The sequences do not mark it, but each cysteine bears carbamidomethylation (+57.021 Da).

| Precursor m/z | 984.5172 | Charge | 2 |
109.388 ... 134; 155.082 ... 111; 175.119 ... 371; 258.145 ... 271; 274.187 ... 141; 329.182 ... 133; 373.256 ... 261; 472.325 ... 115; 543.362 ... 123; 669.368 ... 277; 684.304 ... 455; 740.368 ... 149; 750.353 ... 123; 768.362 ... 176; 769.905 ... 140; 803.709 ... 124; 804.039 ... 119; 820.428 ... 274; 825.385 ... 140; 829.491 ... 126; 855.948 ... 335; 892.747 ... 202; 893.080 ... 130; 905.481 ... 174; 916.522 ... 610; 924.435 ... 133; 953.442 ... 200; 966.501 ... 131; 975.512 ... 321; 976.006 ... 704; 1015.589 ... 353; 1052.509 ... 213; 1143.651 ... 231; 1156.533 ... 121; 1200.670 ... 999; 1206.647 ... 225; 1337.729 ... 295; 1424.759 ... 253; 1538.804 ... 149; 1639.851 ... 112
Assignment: SAVATNSHGQVSTNAAVVVR
Probability correct: 99%
Runners-up: none in contention
Modified residues: none; Molecular formula: C81H138N28O29; Mass error: +0.7 ppm; Bonds covered: 16 of 19; Protein: Myomesin 2 (Myom2, Q14BI5); Residues: 228-247; Neutral mass: 1967.020 Da; Order not shown by the fragments: S1-A2, T13-A15
Assignments: y1 = 175.119, b3 = 258.145, y2 = 274.187, b4 = 329.182, y3 = 373.256, y4 = 472.325, y5 = 543.362, y13^2+ = 669.368, a8 = 740.368, b8-H2O = 750.353, b8 = 768.362, y15^2+ = 769.905, y16^2+ = 820.428, b9 = 825.385, y8 = 829.491, y17^2+ = 855.948, y18^2+ = 905.481, y9 = 916.522, b10 = 953.442, prec-H2O^2+ = 975.512, prec-NH3^2+ = 976.006, y10 = 1015.589, b11 = 1052.509, y11 = 1143.651, y12 = 1200.670, y13 = 1337.729, y14 = 1424.759, y15 = 1538.804, y16 = 1639.851

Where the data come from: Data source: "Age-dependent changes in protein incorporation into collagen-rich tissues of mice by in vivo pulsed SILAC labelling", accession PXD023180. Origin (species): Mus musculus. The sample: treatment: pulsed SILAC heavy lysine diet. The protease used was trypsin. Fragmented by HCD.